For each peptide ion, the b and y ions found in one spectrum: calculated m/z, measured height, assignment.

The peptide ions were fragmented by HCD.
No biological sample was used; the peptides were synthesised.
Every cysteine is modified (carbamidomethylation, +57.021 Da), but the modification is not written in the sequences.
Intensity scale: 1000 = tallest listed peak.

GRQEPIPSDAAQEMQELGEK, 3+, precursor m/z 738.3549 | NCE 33
147.113:290 = y1+
284.646:92 = b5++
333.177:246 = y3+
341.188:75 = b6++
446.261:229 = y4+
471.231:142 = b4+
490.743:54 = b9++
526.262:108 = b10++
568.284:167 = b5+
575.304:120 = y5+
681.368:1000 = b6+
703.362:113 = y6+
766.849:109 = y14++
834.403:350 = y7+
963.445:351 = y8+
980.480:244 = b9+
1051.517:104 = b10+
1091.504:213 = y9+
1122.554:220 = b11+
1162.541:160 = y10+
1250.612:57 = b12+
1435.637:56 = y13+
1532.690:45 = y14+

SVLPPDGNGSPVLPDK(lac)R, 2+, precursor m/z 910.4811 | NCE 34
175.119:146 = y1+
187.108:148 = b2+
300.192:35 = b3+
375.235:411 = y2+
587.315:208 = y4+
700.399:51 = y5+
712.362:68 = y13++
760.889:1000 = y14++
896.520:234 = y7+
1040.573:75 = y9+
1211.638:113 = y11+
1326.665:51 = y12+
1423.718:208 = y13+
1520.770:138 = y14+

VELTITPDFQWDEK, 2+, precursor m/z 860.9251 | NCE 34
147.113:70 = y1+
229.118:863 = b2+
276.155:92 = y2+
342.202:197 = b3+
391.182:101 = y3+
443.250:178 = b4+
532.738:44 = y8++
556.334:24 = b5+
577.262:321 = y4+
583.262:30 = y9++
657.382:15 = b6+
705.320:84 = y5+
811.391:20 = y13++
852.389:247 = y6+
967.416:129 = y7+
1064.468:1000 = y8+
1165.516:584 = y9+
1278.600:167 = y10+
1379.648:162 = y11+
1492.732:73 = y12+

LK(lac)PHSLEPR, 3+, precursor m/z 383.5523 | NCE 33
175.119:386 = y1+
272.172:1000 = y2+
274.663:46 = b4++
314.207:95 = b2+
318.179:13 = b5++
369.698:333 = y6++
401.214:57 = y3+
418.225:122 = y7++
514.298:162 = y4+
601.330:636 = y5+
635.351:13 = b5+
738.389:218 = y6+
835.442:52 = y7+